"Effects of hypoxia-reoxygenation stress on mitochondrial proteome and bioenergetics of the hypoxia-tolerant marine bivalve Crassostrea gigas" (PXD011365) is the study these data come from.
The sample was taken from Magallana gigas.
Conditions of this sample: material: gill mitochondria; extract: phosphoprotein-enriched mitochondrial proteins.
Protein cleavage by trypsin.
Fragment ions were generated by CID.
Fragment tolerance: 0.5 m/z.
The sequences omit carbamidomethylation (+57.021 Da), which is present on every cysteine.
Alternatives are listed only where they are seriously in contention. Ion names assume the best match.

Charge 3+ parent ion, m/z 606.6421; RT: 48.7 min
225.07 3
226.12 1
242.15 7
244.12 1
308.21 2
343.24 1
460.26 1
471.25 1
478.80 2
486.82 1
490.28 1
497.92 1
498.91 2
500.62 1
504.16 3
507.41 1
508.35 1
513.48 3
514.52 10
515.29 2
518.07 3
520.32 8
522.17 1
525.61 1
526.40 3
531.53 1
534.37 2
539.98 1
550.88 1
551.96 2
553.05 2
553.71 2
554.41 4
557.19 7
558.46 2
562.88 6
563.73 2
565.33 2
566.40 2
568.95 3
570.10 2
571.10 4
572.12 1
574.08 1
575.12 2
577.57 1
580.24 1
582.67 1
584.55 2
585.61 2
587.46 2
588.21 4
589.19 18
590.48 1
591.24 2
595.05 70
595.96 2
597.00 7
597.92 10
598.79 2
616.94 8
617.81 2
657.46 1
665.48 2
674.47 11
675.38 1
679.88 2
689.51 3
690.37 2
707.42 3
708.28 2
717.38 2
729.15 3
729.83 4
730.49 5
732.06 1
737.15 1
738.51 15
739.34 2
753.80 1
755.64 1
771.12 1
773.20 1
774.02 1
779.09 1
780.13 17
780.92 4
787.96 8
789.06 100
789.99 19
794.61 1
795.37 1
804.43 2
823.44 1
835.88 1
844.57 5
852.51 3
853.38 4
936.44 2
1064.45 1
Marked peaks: 789.06 -> y14^2 | 589.19 -> y5 | 780.13 -> y14-18^2 or y14-17^2 | 738.51 -> y13^2 | 674.47 -> y12^2 | 514.52 -> y9^2 | 616.94 -> y11^2 | 242.15 -> b2 | 588.21 -> y10^2 | 225.07 -> b2-17
Proposed peptide: LQTQDGFSHSQTTVIR
Estimated confidence: near certain
Elemental formula: C77H124N24O27; Theoretical neutral mass: 1816.9068 Da; Matched intensity: 40%; Protein: procollagen-proline 4-dioxygenase (A0A8W8MV72); Protein positions: 203-218; Species: Magallana gigas; Observed mass: 1816.904 Da; Order not fixed by the main ion series: L1-Q2, S8-Q11, T12-R16